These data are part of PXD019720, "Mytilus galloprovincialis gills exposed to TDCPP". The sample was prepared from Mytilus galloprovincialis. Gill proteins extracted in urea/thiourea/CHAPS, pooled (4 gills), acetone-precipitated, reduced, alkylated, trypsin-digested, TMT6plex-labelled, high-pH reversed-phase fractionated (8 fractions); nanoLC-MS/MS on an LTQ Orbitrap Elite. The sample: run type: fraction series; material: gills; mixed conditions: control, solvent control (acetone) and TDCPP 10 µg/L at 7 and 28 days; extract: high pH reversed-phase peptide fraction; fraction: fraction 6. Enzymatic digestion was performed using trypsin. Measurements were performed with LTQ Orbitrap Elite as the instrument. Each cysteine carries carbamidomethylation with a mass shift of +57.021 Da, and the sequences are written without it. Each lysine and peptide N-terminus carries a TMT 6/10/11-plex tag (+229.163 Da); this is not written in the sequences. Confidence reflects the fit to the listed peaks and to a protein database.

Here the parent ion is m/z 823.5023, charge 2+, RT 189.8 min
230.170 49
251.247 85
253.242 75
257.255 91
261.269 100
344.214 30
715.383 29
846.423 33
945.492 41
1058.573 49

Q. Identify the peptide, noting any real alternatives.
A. NIEEMVLVLK
Confidence: high

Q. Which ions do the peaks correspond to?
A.
230.170 cleaved tag
344.214 b1+
715.383 b4+
846.423 b5+
945.492 b6+
1058.573 b7+

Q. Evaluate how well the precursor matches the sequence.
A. The calculated value is m/z 823.5018, and the resulting error is +0.6 ppm.